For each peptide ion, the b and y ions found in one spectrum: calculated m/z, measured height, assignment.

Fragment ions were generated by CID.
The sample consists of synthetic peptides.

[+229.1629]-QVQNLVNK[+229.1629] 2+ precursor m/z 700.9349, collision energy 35
358.2288	83	b1
376.2757	42	y1
457.2972	50	b2
472.7899	16	y6++
490.3187	75	y2
522.3242	2	y7++
585.3558	47	b3
589.3871	55	y3
812.4828	63	b5
816.5141	50	y5
911.5512	64	b6
944.5726	65	y6
1025.5941	37	b7
1043.6411	100	y7

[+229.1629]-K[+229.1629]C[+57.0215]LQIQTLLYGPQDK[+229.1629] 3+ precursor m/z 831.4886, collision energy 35
358.7107	6	y4++
376.2757	19	y1
387.2214	2	y5++
468.7531	4	y6++
491.3027	6	y2
494.8043	6	b4++
551.3464	4	b5++
587.4281	2	b1
615.3757	13	b6++
619.3613	4	y3
665.8995	26	b7++
716.4140	38	y4
722.4415	68	b8++
747.4587	2	b2
752.9323	4	y11++
773.4355	83	y5
778.9836	89	b9++
816.9615	15	y12++
860.5428	100	b3
889.0259	34	b11++
936.4988	36	y6
937.5523	15	b12++
988.6014	2	b4
1001.5816	9	b13++
1049.5829	15	y7
1059.0951	13	b14++
1101.6854	4	b5
1162.6670	4	y8
1263.7146	2	y9
1504.8573	4	y11
1556.9598	4	b9
1777.0447	4	b11

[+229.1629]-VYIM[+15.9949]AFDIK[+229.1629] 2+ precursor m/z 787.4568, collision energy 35
329.2386	20	b1
376.2757	20	y1
489.3598	100	y2
492.3019	18	b2
604.3867	11	y3
605.3860	23	b3
751.4551	8	y4
752.4214	11	b4
822.4922	11	y5
823.4586	11	b5
969.5276	9	y6
970.5269	9	b6
1082.6117	7	y7
1085.5538	51	b7
1198.6379	9	b8
1245.6750	17	y8

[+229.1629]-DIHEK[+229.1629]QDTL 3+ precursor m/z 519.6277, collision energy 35
233.1496	5	y2
298.1737	27	b3++
345.1971	68	b1
362.6950	24	b4++
458.2812	27	b2
476.2351	100	y4
481.7714	43	y6++
541.3240	46	b5++
550.3009	11	y7++
595.3401	19	b3
605.3532	16	b6++
606.8429	70	y8++
662.8667	32	b7++
713.3906	5	b8++
833.4930	11	y5
962.5356	8	y6

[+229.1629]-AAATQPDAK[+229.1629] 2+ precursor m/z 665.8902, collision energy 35
301.2073	12	b1
372.2444	17	b2
376.2757	14	y1
394.2292	3	y5++
443.2816	18	b3
444.7531	3	y6++
447.3128	100	y2
544.3292	20	b4
562.3398	5	y3
659.3926	53	y4
672.3878	16	b5
769.4406	3	b6
787.4511	11	y5
884.4675	65	b7
888.4988	19	y6
955.5046	10	b8
959.5359	19	y7
1030.5730	17	y8

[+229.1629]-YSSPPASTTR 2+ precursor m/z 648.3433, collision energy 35
276.1666	4	y2
365.1981	23	y7++
377.2143	4	y3
393.2336	41	b1
452.2302	10	y9++
464.2463	7	y4
480.2656	39	b2
535.2834	4	y5
567.2976	73	b3
632.3362	15	y6
664.3503	2	b4
729.3890	93	y7
761.4031	3	b5
816.4210	40	y8
832.4402	37	b6
903.4531	100	y9
919.4723	27	b7
1020.5200	22	b8
1121.5676	19	b9

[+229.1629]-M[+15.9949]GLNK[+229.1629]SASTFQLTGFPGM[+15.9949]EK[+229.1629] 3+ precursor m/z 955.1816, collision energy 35
376.2757	11	y1
403.7176	16	y5++
505.3183	5	y2
556.2864	5	y8++
588.8442	5	b7++
682.8840	5	b9++
709.3752	11	y4
756.4183	16	b10++
806.4280	100	y5
820.4475	32	b11++
876.9896	68	b12++
923.4664	42	y15++
927.5134	47	b13++
1010.5178	42	y7
1029.5583	89	b15++
1111.5656	26	y8
1159.1167	5	y17++
1224.6495	16	y9
1244.6344	5	b19++
1352.7081	5	y10

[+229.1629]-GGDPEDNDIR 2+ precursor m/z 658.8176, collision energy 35
287.1917	1	b1
288.2030	59	y2
344.2131	1	b2
459.2401	100	b3
517.2729	18	y4
632.2998	6	y5
685.3354	6	b5
800.3624	26	b6
858.3952	93	y7
1029.4323	75	b8
1030.4436	23	y9
1142.5164	4	b9

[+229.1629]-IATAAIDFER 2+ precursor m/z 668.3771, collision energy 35
304.1616	1	y2
343.2543	20	b1
414.2914	15	b2
451.2299	87	y3
497.2536	2	y9++
515.3391	11	b3
566.2569	4	y4
586.3762	15	b4
657.4133	20	b5
679.3409	3	y5
750.3781	7	y6
770.4974	20	b6
821.4152	12	y7
885.5243	100	b7
922.4629	19	y8
993.5000	41	y9
1032.5928	7	b8
1161.6353	20	b9